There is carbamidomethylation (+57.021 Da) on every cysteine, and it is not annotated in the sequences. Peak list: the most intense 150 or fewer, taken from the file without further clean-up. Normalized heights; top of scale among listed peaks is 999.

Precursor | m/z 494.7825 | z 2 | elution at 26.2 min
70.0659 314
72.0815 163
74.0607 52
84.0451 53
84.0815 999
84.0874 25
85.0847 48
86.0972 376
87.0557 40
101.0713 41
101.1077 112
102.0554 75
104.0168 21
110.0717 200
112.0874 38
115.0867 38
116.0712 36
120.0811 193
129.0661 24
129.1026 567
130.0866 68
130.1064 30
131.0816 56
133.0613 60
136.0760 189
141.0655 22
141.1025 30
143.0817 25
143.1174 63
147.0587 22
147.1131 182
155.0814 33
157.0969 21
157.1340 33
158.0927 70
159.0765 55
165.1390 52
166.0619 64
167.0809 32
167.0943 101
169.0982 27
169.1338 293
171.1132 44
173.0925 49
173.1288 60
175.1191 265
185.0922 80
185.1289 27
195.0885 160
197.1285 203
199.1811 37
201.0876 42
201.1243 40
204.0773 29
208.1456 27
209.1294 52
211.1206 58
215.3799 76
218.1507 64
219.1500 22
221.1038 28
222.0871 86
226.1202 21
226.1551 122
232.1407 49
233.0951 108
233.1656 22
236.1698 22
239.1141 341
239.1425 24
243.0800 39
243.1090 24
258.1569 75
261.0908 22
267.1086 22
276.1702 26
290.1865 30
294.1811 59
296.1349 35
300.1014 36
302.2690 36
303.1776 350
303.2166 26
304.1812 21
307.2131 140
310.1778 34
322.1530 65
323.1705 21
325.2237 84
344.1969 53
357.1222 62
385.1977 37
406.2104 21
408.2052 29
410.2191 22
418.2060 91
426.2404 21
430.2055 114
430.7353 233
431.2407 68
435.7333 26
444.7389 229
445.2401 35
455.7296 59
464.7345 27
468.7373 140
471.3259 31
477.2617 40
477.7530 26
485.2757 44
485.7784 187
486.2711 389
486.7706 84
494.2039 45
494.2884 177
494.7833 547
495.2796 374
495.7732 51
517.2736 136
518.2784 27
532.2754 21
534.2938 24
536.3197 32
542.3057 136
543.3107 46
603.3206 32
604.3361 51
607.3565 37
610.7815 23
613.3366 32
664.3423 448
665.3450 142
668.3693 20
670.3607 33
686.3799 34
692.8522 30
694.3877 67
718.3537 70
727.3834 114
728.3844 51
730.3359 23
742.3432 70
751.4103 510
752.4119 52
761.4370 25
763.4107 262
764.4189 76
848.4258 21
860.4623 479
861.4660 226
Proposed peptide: KPVFVDGAR [99%]
Share of listed intensity explained: 43%
Backbone bonds with an ion: 7 of 8
From protein: acetyl-CoA C-acyltransferase (ACAT3, D7G3H4)
Protein positions: 51-59
Species: Ectocarpus siliculosus
Assignments:
70.0659,imm P
72.0815,imm V
84.0815,imm K-NH3
85.0847,imm K-NH3 M+1
101.1077,a1
112.0874,imm R-NH3
120.0811,imm F
158.0927,y1-NH3
175.1191,y1
208.1456,b2-H2O
209.1294,b2-NH3
226.1551,b2
303.1776,y3
304.1812,y3 M+1
307.2131,b3-H2O
325.2237,b3
344.1969,int PVF
418.2060,y4
430.7353,y8^2
431.2407,y8^2 M+1
485.7784,prec-H2O^2
486.2711,prec-NH3^2
486.7706,prec-NH3^2 M+1
494.7833,prec^2
517.2736,y5
518.2784,y5 M+1
664.3423,y6
665.3450,y6 M+1
763.4107,y7
764.4189,y7 M+1
860.4623,y8
861.4660,y8 M+1
Probable second peptide in the scan: THGSALFTR, charge 2, m/z 495.26; its peaks: b2 239.1141, b3 296.1349, y4 536.3197, y5 607.3565, y6 694.3877, y7 751.4103

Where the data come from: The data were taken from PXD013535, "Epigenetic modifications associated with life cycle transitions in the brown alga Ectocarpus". The biological source of the sample is Ectocarpus siliculosus. The sample: strain: Ec32; material: histones from isolated nuclei; extract: acid-extracted histones, SDS-PAGE gel band, protease digest. Cleaved with trypsin. Measured on Q Exactive HF-X (HCD).